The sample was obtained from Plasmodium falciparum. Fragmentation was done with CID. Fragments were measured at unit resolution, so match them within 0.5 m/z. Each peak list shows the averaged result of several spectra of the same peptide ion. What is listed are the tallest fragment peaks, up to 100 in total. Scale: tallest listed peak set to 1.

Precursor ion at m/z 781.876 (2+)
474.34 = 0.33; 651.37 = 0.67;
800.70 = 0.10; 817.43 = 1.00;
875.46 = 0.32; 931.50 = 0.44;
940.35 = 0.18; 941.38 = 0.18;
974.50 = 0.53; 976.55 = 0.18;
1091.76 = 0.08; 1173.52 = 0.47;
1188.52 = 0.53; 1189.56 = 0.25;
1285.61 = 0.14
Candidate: NFQNELEVDVNNK
Assignment confidence: almost certain, 99%
PTMs: none
Formula: C66H103N19O25
Theoretical neutral mass: 1561.7372 Da
Intensity explained: 79%
Cleavages seen: 7 of 12
Order not fixed by the main ion series: N1-F2, N4-L6, N11-K13
Annotated peaks: 817.43: y7; 651.37: y11^2+; 974.50: b8; 1188.52: b10; 1173.52: y10; 474.34: y4; 875.46: b7; 1189.56: b10 isotope; 1285.61: b11-NH3